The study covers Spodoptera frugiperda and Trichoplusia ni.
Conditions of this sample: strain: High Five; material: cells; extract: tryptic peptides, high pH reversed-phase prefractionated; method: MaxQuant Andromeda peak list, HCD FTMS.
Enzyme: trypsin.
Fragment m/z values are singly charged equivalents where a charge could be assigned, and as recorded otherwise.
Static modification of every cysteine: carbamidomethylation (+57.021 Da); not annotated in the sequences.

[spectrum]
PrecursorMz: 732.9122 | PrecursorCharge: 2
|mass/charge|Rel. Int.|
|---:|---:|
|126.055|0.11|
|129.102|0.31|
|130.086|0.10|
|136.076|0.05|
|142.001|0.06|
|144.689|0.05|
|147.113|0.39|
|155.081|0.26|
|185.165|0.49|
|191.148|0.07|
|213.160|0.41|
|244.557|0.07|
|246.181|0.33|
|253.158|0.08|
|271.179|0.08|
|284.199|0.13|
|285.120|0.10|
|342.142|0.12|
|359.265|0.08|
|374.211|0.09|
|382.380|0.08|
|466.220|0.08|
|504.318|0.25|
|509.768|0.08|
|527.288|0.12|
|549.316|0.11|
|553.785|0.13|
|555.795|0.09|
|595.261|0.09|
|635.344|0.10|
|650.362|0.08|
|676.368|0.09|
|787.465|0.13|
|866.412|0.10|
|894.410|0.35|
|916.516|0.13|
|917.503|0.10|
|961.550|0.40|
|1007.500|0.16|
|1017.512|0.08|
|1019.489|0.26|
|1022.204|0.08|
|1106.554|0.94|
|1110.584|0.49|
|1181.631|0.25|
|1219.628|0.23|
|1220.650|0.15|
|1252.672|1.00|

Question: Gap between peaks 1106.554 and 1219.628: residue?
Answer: A gap of 113.074 fits leucine or isoleucine (L/I), residue mass 113.084.

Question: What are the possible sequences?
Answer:
* LVAAGHEQTQAIVK [0.99]

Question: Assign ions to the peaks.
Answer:
| m/z | ion |
|---|---|
| 129.102 | y1-H2O |
| 130.086 | y1-NH3 |
| 147.113 | y1 |
| 185.165 | a2 |
| 213.160 | b2 |
| 246.181 | y2 |
| 284.199 | b3 |
| 359.265 | y3 |
| 527.288 | y9++ |
| 549.316 | b6 |
| 553.785 | b11++ |
| 555.795 | y10++ |
| 676.368 | y13++ |
| 787.465 | y7 |
| 916.516 | y8 |
| 1017.512 | b10-H2O |
| 1106.554 | b11 |
| 1110.584 | y10 |
| 1181.631 | y11 |
| 1219.628 | b12 |
| 1252.672 | y12 |

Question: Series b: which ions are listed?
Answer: b2, b3, b6, b11 and b12.

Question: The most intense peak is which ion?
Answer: The annotation at m/z 1252.672 is y12, which stands for the last 12 residues (AAGHEQTQAIVK), charge 1+.

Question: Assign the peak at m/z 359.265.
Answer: You are looking at y3 at m/z 359.265, which corresponds to the last 3 residues (IVK), charge 1+.